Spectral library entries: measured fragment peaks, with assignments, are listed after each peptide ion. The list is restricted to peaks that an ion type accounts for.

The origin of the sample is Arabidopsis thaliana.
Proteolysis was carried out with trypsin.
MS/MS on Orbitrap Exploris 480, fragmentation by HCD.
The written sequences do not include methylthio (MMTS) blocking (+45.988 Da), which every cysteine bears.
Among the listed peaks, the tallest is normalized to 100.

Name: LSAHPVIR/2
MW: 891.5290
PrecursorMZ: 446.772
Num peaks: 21
158.093 9 y1-17
173.129 5 a2
175.119 41 y1
181.109 8 int AH-28
183.114 6 b2-18
201.124 4 b2
209.104 12 int AH
254.150 4 b3-18
271.177 7 y2-17
272.161 6 b3
288.203 5 y2
296.136 7 int SAH
311.196 24 y5^2
346.714 4 y6^2
381.225 15 y7-18^2
390.231 17 y7^2
467.298 6 y4-17
484.325 100 y4
621.384 15 y5
692.421 14 y6
779.454 15 y7
Probability correct: 0.99

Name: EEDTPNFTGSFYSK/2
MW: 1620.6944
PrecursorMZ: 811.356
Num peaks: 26
120.081 9 imm. F
129.103 13 y1-18
136.076 13 imm. Y
147.113 7 y1
189.087 17 int DT-28
212.103 22 int PN
217.082 17 int DT
231.098 17 a2
234.146 17 y2
241.083 33 b2-18
259.093 13 b2
356.110 26 b3-18
359.172 11 int PNF
374.121 8 b3
397.211 11 y3
457.157 21 b4-18
544.279 10 y4
574.275 26 y10^2
688.331 27 y6
789.380 37 y7
936.448 26 y8
1050.494 23 y9
1129.533 7 y10-18
1147.545 100 y10
1248.597 8 y11
1363.626 10 y12
Probability correct: 0.99

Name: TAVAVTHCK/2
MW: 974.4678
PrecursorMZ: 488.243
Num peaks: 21
129.103 26 y1-18
130.087 8 y1-17
143.118 19 int AV-28
145.098 100 a2
147.113 13 y1
171.113 16 int AV
173.093 89 b2
201.124 6 int VT
239.115 10 int TH
272.161 17 b3
296.110 9 y2
338.184 4 int VTH
388.113 5 int THC
402.202 5 y7^2
409.221 9 int AVTH
433.170 26 y3
534.217 30 y4
633.285 34 y5
704.323 82 y6
803.392 52 y7
874.430 6 y8
Probability correct: 0.99

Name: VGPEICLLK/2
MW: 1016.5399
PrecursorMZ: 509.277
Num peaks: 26
127.087 24 int GP-28
129.103 23 a2
130.087 21 y1-17
147.113 20 y1
155.082 23 int GP
157.097 16 b2
199.108 9 int PE-28
227.103 28 int PE
260.197 16 y2
263.088 6 int IC
284.125 16 int GPE
340.187 12 int PEI
373.281 10 y3
376.174 10 int ICL
431.233 100 y7^2
459.743 9 y8^2
460.243 10 y8^2 iso1
489.186 18 int PEIC
505.215 11 int EICL
522.279 26 y4
602.269 11 int PEICL
635.362 39 y5
746.396 13 y6-18
764.407 62 y6
861.459 26 y7
918.480 57 y8
Probability correct: 0.99

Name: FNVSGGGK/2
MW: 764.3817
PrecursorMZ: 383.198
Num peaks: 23
120.081 100 imm. F
129.103 8 y1-18
130.087 2 y1-17
147.113 4 y1
186.124 6 y2-18
187.108 2 y2-17
204.135 6 y2
214.119 2 int NV
234.124 4 a2
243.147 1 y3-18
245.093 9 b2-17
259.104 1 int SGGG
261.157 7 y3
262.119 22 b2
301.151 1 y4-17
318.178 21 y4
387.199 2 y5-18
405.210 39 y5
431.193 2 b4-17
486.268 2 y6-18
504.279 29 y6
601.296 14 y7-17
618.322 19 y7
Probability correct: 0.99